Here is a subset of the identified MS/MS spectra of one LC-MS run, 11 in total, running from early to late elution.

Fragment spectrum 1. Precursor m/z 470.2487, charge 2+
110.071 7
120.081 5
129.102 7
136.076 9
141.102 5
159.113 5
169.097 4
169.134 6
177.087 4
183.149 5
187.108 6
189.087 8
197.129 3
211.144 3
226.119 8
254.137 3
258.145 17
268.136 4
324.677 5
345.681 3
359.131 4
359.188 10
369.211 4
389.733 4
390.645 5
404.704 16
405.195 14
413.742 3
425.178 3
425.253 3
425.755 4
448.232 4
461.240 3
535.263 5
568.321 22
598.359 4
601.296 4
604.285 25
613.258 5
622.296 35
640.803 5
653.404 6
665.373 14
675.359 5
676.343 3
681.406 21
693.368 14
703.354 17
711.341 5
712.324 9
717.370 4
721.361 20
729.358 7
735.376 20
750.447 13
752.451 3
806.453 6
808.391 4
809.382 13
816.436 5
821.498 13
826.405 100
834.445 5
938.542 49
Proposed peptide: IPQATHSVS (prob. 99%)
Formula: C40H66N12O14; Bond coverage: 6 of 8; Protein: Amyloid beta A4 precursor protein-binding family B member 1-interacting protein (APBB1IP, Q7Z5R6); Position in protein: 469-477
Interpreted peaks:
110.071 7 imm H
120.081 5 ?
129.102 7 ?
136.076 9 ?
141.102 5 ?
159.113 5 ?
169.097 4 ?
169.134 6 ?
177.087 4 ?
183.149 5 a2
187.108 6 y2-H2O
189.087 8 ?
197.129 3 ?
211.144 3 b2
226.119 8 ?
254.137 3 ?
258.145 17 ?
268.136 4 ?
324.677 5 b6++
345.681 3 ?
359.131 4 ?
359.188 10 b7-H2O++
369.211 4 ?
389.733 4 ?
390.645 5 ?
404.704 16 y8-H2O++
405.195 14 y8-NH3++
413.742 3 ?
425.178 3 ?
425.253 3 ?
425.755 4 ?
448.232 4 ?
461.240 3 precursor-H2O++
535.263 5 internal-PQATH
568.321 22 ?
598.359 4 ?
601.296 4 y6
604.285 25 ?
613.258 5 ?
622.296 35 internal-PQATHS
640.803 5 ?
653.404 6 ?
665.373 14 ?
675.359 5 ?
676.343 3 ?
681.406 21 ?
693.368 14 ?
703.354 17 ?
711.341 5 y7-H2O
712.324 9 y7-NH3
717.370 4 b7-H2O
721.361 20 ?
729.358 7 y7
735.376 20 b7
750.447 13 ?
752.451 3 ?
806.453 6 a8
808.391 4 y8-H2O
809.382 13 y8-NH3
816.436 5 b8-H2O
821.498 13 ?
826.405 100 y8
834.445 5 b8
938.542 49 ?

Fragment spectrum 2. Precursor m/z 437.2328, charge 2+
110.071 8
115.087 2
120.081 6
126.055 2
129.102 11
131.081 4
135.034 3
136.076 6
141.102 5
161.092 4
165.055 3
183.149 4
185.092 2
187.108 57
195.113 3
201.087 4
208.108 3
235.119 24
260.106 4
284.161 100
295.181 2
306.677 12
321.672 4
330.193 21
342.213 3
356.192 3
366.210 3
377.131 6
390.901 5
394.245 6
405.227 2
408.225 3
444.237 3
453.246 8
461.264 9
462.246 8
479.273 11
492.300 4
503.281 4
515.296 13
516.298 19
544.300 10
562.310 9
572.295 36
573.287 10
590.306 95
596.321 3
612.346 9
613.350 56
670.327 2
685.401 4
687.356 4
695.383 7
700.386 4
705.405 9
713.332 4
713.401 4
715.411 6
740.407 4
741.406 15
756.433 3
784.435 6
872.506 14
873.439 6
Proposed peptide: HPLGGQPPA (prob. 99%)
Formula: C39H60N12O11; Bond coverage: 5 of 8; Protein: A-kinase anchor protein 17A (AKAP17A, Q02040); Position in protein: 485-493
Interpreted peaks:
110.071 8 imm H
115.087 2 ?
120.081 6 ?
126.055 2 ?
129.102 11 ?
131.081 4 ?
135.034 3 ?
136.076 6 ?
141.102 5 ?
161.092 4 ?
165.055 3 ?
183.149 4 ?
185.092 2 ?
187.108 57 y2
195.113 3 internal-PP
201.087 4 ?
208.108 3 ?
235.119 24 b2
260.106 4 ?
284.161 100 y3
295.181 2 ?
306.677 12 ?
321.672 4 ?
330.193 21 b3-H2O
342.213 3 ?
356.192 3 internal-LGGQ
366.210 3 ?
377.131 6 ?
390.901 5 ?
394.245 6 ?
405.227 2 b4
408.225 3 ?
444.237 3 b5-H2O
453.246 8 internal-PLGGQ
461.264 9 ?
462.246 8 b5
479.273 11 ?
492.300 4 ?
503.281 4 ?
515.296 13 ?
516.298 19 ?
544.300 10 ?
562.310 9 a6
572.295 36 b6-H2O
573.287 10 ?
590.306 95 b6
596.321 3 ?
612.346 9 ?
613.350 56 ?
670.327 2 b7-NH3
685.401 4 ?
687.356 4 b7
695.383 7 ?
700.386 4 ?
705.405 9 ?
713.332 4 ?
713.401 4 ?
715.411 6 ?
740.407 4 ?
741.406 15 ?
756.433 3 ?
784.435 6 ?
872.506 14 ?
873.439 6 ?

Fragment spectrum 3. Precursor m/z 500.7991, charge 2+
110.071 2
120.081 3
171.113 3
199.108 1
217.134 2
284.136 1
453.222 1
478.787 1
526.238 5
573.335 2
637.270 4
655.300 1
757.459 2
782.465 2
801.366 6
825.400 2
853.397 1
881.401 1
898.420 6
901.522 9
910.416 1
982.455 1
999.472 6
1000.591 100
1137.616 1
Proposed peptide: SRAIPTRTV (prob. 90%)
Formula: C42H77N15O13; Bond coverage: 3 of 8; Protein: Eukaryotic translation initiation factor 4E-binding protein 2 (EIF4EBP2, Q13542); Position in protein: 14-22
Interpreted peaks:
110.071 2 ?
120.081 3 ?
171.113 3 ?
199.108 1 ?
217.134 2 ?
284.136 1 ?
453.222 1 ?
478.787 1 ?
526.238 5 ?
573.335 2 y5
637.270 4 ?
655.300 1 ?
757.459 2 y7
782.465 2 b7
801.366 6 ?
825.400 2 ?
853.397 1 ?
881.401 1 ?
898.420 6 ?
901.522 9 ?
910.416 1 ?
982.455 1 ?
999.472 6 ?
1000.591 100 precursor
1137.616 1 ?
Another precursor seems to contribute: TPFQGQGHGA, 2+, precursor 500.24. Ions: b2 199.108, y3 284.136, y6 526.238, y8 801.366, b8 853.397, y9 898.420, b9 910.416

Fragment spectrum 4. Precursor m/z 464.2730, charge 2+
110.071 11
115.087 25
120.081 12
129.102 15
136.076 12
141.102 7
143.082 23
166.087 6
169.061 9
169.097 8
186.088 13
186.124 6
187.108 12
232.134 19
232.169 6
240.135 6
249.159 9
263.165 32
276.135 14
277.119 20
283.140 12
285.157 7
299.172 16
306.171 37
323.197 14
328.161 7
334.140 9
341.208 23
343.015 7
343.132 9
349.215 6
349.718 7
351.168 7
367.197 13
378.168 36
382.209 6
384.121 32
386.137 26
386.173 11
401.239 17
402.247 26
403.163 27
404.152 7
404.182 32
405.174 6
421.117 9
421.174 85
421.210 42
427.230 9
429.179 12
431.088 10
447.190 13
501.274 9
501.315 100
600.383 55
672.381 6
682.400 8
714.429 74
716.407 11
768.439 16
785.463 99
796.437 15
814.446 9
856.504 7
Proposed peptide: AAANVVRNI (prob. 99%)
Formula: C39H70N14O12; Bond coverage: 8 of 8; Protein: Proteasome subunit beta type-9 (PSMB9, P28065); Position in protein: 98-106
Interpreted peaks:
110.071 11 ?
115.087 25 a2
120.081 12 ?
129.102 15 ?
136.076 12 ?
141.102 7 ?
143.082 23 b2
166.087 6 ?
169.061 9 ?
169.097 8 ?
186.088 13 ?
186.124 6 a3
187.108 12 ?
232.134 19 ?
232.169 6 ?
240.135 6 ?
249.159 9 ?
263.165 32 ?
276.135 14 ?
277.119 20 ?
283.140 12 ?
285.157 7 internal-ANV
299.172 16 ?
306.171 37 ?
323.197 14 ?
328.161 7 b4
334.140 9 ?
341.208 23 ?
343.015 7 ?
343.132 9 ?
349.215 6 ?
349.718 7 ?
351.168 7 ?
367.197 13 ?
378.168 36 ?
382.209 6 ?
384.121 32 ?
386.137 26 ?
386.173 11 ?
401.239 17 ?
402.247 26 y3
403.163 27 ?
404.152 7 ?
404.182 32 ?
405.174 6 ?
421.117 9 ?
421.174 85 ?
421.210 42 ?
427.230 9 b5
429.179 12 ?
431.088 10 ?
447.190 13 ?
501.274 9 ?
501.315 100 y4
600.383 55 y5
672.381 6 ?
682.400 8 b7
714.429 74 y6
716.407 11 ?
768.439 16 y7-NH3
785.463 99 y7
796.437 15 b8
814.446 9 ?
856.504 7 y8

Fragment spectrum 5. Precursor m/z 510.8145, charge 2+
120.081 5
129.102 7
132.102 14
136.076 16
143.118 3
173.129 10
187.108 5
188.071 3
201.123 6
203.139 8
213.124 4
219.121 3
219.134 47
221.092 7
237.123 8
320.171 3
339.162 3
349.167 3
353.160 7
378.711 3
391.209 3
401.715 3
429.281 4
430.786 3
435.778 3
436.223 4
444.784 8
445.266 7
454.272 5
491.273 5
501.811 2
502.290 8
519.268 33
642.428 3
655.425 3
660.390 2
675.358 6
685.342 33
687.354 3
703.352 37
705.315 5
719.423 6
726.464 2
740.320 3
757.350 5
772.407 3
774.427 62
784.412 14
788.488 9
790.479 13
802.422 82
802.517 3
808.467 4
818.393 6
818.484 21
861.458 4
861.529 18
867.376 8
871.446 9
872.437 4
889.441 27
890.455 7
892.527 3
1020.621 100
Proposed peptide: YSKRIAVAL (prob. 90%)
Formula: C47H81N13O12; Bond coverage: 5 of 8; Protein: Protein arginine N-methyltransferase 5 (PRMT5, O14744); Position in protein: 198-206
Interpreted peaks:
120.081 5 ?
129.102 7 ?
132.102 14 y1
136.076 16 imm Y
143.118 3 ?
173.129 10 ?
187.108 5 ?
188.071 3 ?
201.123 6 ?
203.139 8 y2
213.124 4 ?
219.121 3 ?
219.134 47 ?
221.092 7 ?
237.123 8 ?
320.171 3 ?
339.162 3 ?
349.167 3 ?
353.160 7 ?
378.711 3 ?
391.209 3 ?
401.715 3 ?
429.281 4 y8++
430.786 3 ?
435.778 3 ?
436.223 4 ?
444.784 8 ?
445.266 7 b8++
454.272 5 ?
491.273 5 ?
501.811 2 precursor-H2O++
502.290 8 ?
519.268 33 ?
642.428 3 y6
655.425 3 ?
660.390 2 ?
675.358 6 ?
685.342 33 ?
687.354 3 ?
703.352 37 ?
705.315 5 ?
719.423 6 b6
726.464 2 ?
740.320 3 ?
757.350 5 ?
772.407 3 ?
774.427 62 ?
784.412 14 ?
788.488 9 ?
790.479 13 ?
802.422 82 ?
802.517 3 ?
808.467 4 ?
818.393 6 ?
818.484 21 b7
861.458 4 ?
861.529 18 ?
867.376 8 ?
871.446 9 ?
872.437 4 ?
889.441 27 ?
890.455 7 ?
892.527 3 ?
1020.621 100 precursor

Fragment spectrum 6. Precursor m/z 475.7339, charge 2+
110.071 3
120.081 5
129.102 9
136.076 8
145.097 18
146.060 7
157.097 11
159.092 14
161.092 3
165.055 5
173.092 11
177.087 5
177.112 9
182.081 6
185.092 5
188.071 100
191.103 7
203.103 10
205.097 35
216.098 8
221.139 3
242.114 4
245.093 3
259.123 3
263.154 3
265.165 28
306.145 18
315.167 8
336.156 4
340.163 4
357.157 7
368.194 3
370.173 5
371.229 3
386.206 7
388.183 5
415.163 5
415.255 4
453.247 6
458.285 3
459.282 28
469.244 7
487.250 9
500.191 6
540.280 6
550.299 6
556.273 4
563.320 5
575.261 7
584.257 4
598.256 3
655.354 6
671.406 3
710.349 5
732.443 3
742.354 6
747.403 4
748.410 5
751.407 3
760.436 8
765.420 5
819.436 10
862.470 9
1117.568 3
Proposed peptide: TASQVASTW (prob. 99%)
Formula: C41H63N11O15; Bond coverage: 5 of 8; Protein: Phosphatidylinositol-binding clathrin assembly protein (PICALM, Q13492); Position in protein: 410-418
Interpreted peaks:
110.071 3 ?
120.081 5 ?
129.102 9 ?
136.076 8 ?
145.097 18 a2
146.060 7 ?
157.097 11 ?
159.092 14 imm W
161.092 3 ?
165.055 5 ?
173.092 11 b2
177.087 5 ?
177.112 9 ?
182.081 6 ?
185.092 5 ?
188.071 100 ?
191.103 7 ?
203.103 10 ?
205.097 35 y1
216.098 8 ?
221.139 3 ?
242.114 4 b3-H2O
245.093 3 ?
259.123 3 ?
263.154 3 ?
265.165 28 ?
306.145 18 y2
315.167 8 internal-SQV
336.156 4 ?
340.163 4 ?
357.157 7 ?
368.194 3 ?
370.173 5 b4-H2O
371.229 3 ?
386.206 7 internal-ASQV
388.183 5 b4
415.163 5 ?
415.255 4 ?
453.247 6 ?
458.285 3 ?
459.282 28 ?
469.244 7 b5-H2O
487.250 9 b5
500.191 6 ?
540.280 6 b6-H2O
550.299 6 ?
556.273 4 ?
563.320 5 ?
575.261 7 ?
584.257 4 ?
598.256 3 ?
655.354 6 ?
671.406 3 ?
710.349 5 ?
732.443 3 ?
742.354 6 ?
747.403 4 ?
748.410 5 ?
751.407 3 ?
760.436 8 ?
765.420 5 ?
819.436 10 ?
862.470 9 ?
1117.568 3 ?

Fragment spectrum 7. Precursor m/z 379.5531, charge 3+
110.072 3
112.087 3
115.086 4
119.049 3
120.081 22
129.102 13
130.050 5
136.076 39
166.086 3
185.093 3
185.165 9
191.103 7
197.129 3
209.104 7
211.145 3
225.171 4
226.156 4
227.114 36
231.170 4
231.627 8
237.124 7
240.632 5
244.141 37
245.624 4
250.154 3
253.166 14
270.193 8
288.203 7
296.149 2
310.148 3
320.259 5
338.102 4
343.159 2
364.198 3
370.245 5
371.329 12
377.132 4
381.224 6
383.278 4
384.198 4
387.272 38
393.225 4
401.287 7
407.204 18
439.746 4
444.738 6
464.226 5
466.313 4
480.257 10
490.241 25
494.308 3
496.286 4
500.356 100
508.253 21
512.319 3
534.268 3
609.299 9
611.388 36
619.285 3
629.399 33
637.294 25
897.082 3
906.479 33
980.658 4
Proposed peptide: SRYTEIRLV (prob. 99%)
Formula: C50H85N15O15; Bond coverage: 6 of 8; Protein: Scavenger receptor cysteine-rich type 1 protein M130 (CD163, Q86VB7); Position in protein: 578-586
Interpreted peaks:
110.072 3 ?
112.087 3 imm R-NH3
115.086 4 ?
119.049 3 ?
120.081 22 ?
129.102 13 ?
130.050 5 ?
136.076 39 imm Y
166.086 3 ?
185.093 3 ?
185.165 9 ?
191.103 7 ?
197.129 3 ?
209.104 7 ?
211.145 3 ?
225.171 4 ?
226.156 4 ?
227.114 36 b2-NH3
231.170 4 y2
231.627 8 ?
237.124 7 ?
240.632 5 ?
244.141 37 b2
245.624 4 b4-H2O++
250.154 3 ?
253.166 14 ?
270.193 8 internal-IR
288.203 7 ?
296.149 2 ?
310.148 3 b5-H2O++
320.259 5 ?
338.102 4 ?
343.159 2 ?
364.198 3 ?
370.245 5 y3-NH3
371.329 12 ?
377.132 4 ?
381.224 6 ?
383.278 4 internal-IRL
384.198 4 ?
387.272 38 y3
393.225 4 ?
401.287 7 ?
407.204 18 b3
439.746 4 ?
444.738 6 b7-H2O++
464.226 5 ?
466.313 4 ?
480.257 10 a4
490.241 25 b4-H2O
494.308 3 ?
496.286 4 ?
500.356 100 y4
508.253 21 b4
512.319 3 internal-EIRL
534.268 3 ?
609.299 9 a5
611.388 36 y5-H2O
619.285 3 b5-H2O
629.399 33 y5
637.294 25 b5
897.082 3 ?
906.479 33 b7
980.658 4 ?

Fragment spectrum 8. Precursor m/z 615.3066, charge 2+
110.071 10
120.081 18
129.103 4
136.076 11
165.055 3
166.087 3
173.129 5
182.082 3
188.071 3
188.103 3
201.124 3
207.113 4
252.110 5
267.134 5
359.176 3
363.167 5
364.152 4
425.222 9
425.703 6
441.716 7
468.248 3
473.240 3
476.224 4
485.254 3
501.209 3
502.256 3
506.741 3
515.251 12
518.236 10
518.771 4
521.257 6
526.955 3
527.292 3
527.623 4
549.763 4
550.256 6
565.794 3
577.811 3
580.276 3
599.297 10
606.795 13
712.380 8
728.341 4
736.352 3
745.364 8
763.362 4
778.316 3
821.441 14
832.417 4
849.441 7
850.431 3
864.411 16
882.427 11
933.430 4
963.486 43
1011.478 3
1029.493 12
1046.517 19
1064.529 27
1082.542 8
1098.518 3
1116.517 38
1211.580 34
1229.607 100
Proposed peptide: ISFHNIHNTF (prob. 99%)
Formula: C57H80N16O15; Bond coverage: 9 of 9; Protein: Mitotic checkpoint protein BUB3 (BUB3, O43684); Position in protein: 240-249
Interpreted peaks:
110.071 10 imm H
120.081 18 imm F
129.103 4 ?
136.076 11 ?
165.055 3 ?
166.087 3 y1
173.129 5 a2
182.082 3 ?
188.071 3 ?
188.103 3 ?
201.124 3 b2
207.113 4 ?
252.110 5 internal-HN
267.134 5 y2
359.176 3 ?
363.167 5 y3-H2O
364.152 4 y3-NH3
425.222 9 b7++
425.703 6 ?
441.716 7 y7++
468.248 3 ?
473.240 3 b8-H2O++
476.224 4 ?
485.254 3 b4
501.209 3 y4-NH3
502.256 3 internal-HNIH
506.741 3 y8-NH3++
515.251 12 y8++
518.236 10 y4
518.771 4 ?
521.257 6 ?
526.955 3 ?
527.292 3 ?
527.623 4 ?
549.763 4 y9-H2O++
550.256 6 y9-NH3++
565.794 3 ?
577.811 3 ?
580.276 3 ?
599.297 10 b5
606.795 13 precursor-NH3++
712.380 8 b6
728.341 4 y6-NH3
736.352 3 ?
745.364 8 y6
763.362 4 ?
778.316 3 ?
821.441 14 a7
832.417 4 b7-NH3
849.441 7 b7
850.431 3 ?
864.411 16 y7-H2O
882.427 11 y7
933.430 4 ?
963.486 43 b8
1011.478 3 y8-H2O
1029.493 12 y8
1046.517 19 b9-H2O
1064.529 27 b9
1082.542 8 ?
1098.518 3 y9-H2O
1116.517 38 y9
1211.580 34 ?
1229.607 100 precursor

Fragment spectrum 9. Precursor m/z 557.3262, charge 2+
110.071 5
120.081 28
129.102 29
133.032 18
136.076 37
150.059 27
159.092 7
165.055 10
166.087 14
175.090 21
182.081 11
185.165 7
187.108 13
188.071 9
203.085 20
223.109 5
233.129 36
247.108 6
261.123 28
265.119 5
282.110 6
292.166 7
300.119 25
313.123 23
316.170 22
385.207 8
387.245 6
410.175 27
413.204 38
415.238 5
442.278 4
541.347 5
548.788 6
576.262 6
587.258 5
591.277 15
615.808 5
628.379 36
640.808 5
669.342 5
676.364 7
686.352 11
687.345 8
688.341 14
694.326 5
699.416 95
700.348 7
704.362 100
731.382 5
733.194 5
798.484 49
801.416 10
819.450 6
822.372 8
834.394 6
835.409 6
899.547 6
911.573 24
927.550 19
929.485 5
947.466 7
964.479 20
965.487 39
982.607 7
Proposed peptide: MALVASVRVPA (prob. 99%)
Formula: C49H88N14O13S; Bond coverage: 8 of 10; Protein: Enoyl-CoA delta isomerase 1, mitochondrial (ECI1, P42126); Position in protein: 1-11
Interpreted peaks:
110.071 5 ?
120.081 28 ?
129.102 29 ?
133.032 18 ?
136.076 37 ?
150.059 27 ?
159.092 7 ?
165.055 10 ?
166.087 14 ?
175.090 21 a2
182.081 11 ?
185.165 7 ?
187.108 13 y2
188.071 9 ?
203.085 20 b2
223.109 5 ?
233.129 36 ?
247.108 6 ?
261.123 28 ?
265.119 5 ?
282.110 6 ?
292.166 7 ?
300.119 25 ?
313.123 23 ?
316.170 22 b3
385.207 8 ?
387.245 6 a4
410.175 27 ?
413.204 38 ?
415.238 5 b4
442.278 4 y4
541.347 5 y5
548.788 6 ?
576.262 6 ?
587.258 5 ?
591.277 15 ?
615.808 5 ?
628.379 36 y6
640.808 5 ?
669.342 5 ?
676.364 7 ?
686.352 11 ?
687.345 8 ?
688.341 14 ?
694.326 5 ?
699.416 95 y7
700.348 7 ?
704.362 100 ?
731.382 5 ?
733.194 5 ?
798.484 49 y8
801.416 10 ?
819.450 6 ?
822.372 8 ?
834.394 6 ?
835.409 6 ?
899.547 6 a9
911.573 24 y9
927.550 19 b9
929.485 5 ?
947.466 7 ?
964.479 20 ?
965.487 39 ?
982.607 7 y10
Another precursor seems to contribute: KYPSDLPYM, 2+, precursor 557.27. Ions: y1 150.059, b2 292.166, y2 313.123, y3 410.175, b5 591.277, b6 704.362, b7 801.416, y7 822.372, b8 964.479

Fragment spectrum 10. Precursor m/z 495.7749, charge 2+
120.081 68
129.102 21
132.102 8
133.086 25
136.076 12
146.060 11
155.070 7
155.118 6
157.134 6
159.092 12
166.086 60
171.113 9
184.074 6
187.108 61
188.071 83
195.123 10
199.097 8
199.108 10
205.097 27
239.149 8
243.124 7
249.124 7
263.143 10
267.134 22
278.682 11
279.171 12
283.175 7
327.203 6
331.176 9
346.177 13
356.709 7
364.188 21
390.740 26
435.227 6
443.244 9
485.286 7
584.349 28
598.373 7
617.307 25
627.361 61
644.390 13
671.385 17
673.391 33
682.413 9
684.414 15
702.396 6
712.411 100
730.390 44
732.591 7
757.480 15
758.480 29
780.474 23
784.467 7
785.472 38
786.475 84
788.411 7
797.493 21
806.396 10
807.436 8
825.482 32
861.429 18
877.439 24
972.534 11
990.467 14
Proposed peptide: LAKGWAPTF (prob. 99%)
Formula: C49H71N11O11; Bond coverage: 4 of 8; Protein: Solute carrier family 25 member 3 (SLC25A3, Q00325); Position in protein: 119-127
Interpreted peaks:
120.081 68 imm F
129.102 21 ?
132.102 8 ?
133.086 25 ?
136.076 12 ?
146.060 11 ?
155.070 7 ?
155.118 6 ?
157.134 6 a2
159.092 12 imm W
166.086 60 y1
171.113 9 ?
184.074 6 ?
187.108 61 ?
188.071 83 ?
195.123 10 ?
199.097 8 ?
199.108 10 ?
205.097 27 ?
239.149 8 ?
243.124 7 ?
249.124 7 y2-H2O
263.143 10 ?
267.134 22 y2
278.682 11 ?
279.171 12 ?
283.175 7 ?
327.203 6 ?
331.176 9 ?
346.177 13 y3-H2O
356.709 7 ?
364.188 21 y3
390.740 26 ?
435.227 6 y4
443.244 9 internal-AKGW
485.286 7 ?
584.349 28 ?
598.373 7 ?
617.307 25 ?
627.361 61 b6
644.390 13 ?
671.385 17 ?
673.391 33 ?
682.413 9 ?
684.414 15 ?
702.396 6 ?
712.411 100 ?
730.390 44 ?
732.591 7 ?
757.480 15 ?
758.480 29 ?
780.474 23 ?
784.467 7 ?
785.472 38 ?
786.475 84 ?
788.411 7 y7-H2O
797.493 21 ?
806.396 10 ?
807.436 8 ?
825.482 32 ?
861.429 18 ?
877.439 24 ?
972.534 11 ?
990.467 14 ?

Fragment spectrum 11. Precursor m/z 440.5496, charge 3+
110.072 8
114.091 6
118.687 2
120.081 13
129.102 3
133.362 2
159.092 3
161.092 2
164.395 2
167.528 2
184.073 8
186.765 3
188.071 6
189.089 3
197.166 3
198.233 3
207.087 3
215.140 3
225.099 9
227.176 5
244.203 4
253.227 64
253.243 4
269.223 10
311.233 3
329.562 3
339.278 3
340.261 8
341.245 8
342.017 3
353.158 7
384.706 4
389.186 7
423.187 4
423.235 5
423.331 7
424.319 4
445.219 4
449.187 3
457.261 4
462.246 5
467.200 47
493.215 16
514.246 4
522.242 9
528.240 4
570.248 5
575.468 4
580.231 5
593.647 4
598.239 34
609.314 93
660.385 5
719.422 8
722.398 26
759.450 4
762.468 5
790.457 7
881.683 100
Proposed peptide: HSAGNMLFRTW (prob. 99%)
Formula: C59H86N18O15S; Bond coverage: 6 of 10; Protein: E3 ubiquitin-protein ligase RNF213 (RNF213, Q63HN8); Position in protein: 1627-1637
Interpreted peaks:
110.072 8 imm H
114.091 6 ?
118.687 2 ?
120.081 13 imm F
129.102 3 ?
133.362 2 ?
159.092 3 imm W
161.092 2 ?
164.395 2 ?
167.528 2 ?
184.073 8 ?
186.765 3 ?
188.071 6 ?
189.089 3 ?
197.166 3 ?
198.233 3 ?
207.087 3 b2-H2O
215.140 3 ?
225.099 9 b2
227.176 5 ?
244.203 4 ?
253.227 64 ?
253.243 4 ?
269.223 10 ?
311.233 3 ?
329.562 3 ?
339.278 3 ?
340.261 8 ?
341.245 8 ?
342.017 3 ?
353.158 7 b4
384.706 4 ?
389.186 7 ?
423.187 4 ?
423.235 5 ?
423.331 7 ?
424.319 4 ?
445.219 4 y3-NH3
449.187 3 b5-H2O
457.261 4 ?
462.246 5 y3
467.200 47 b5
493.215 16 ?
514.246 4 ?
522.242 9 ?
528.240 4 ?
570.248 5 a6
575.468 4 ?
580.231 5 b6-H2O
593.647 4 ?
598.239 34 b6
609.314 93 y4
660.385 5 ?
719.422 8 ?
722.398 26 y5
759.450 4 ?
762.468 5 ?
790.457 7 ?
881.683 100 ?

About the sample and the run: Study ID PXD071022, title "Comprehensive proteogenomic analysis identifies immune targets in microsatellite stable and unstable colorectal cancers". The material is from Homo sapiens. Experimental condition: material: primary tumor tissue (colon); clinical group: colorectal adenocarcinoma; extract: HLA class I peptides (W6/32 immunoprecipitation). No enzymatic digestion preceded the measurement of these peptides. The mass spectrometer was Orbitrap Ascend.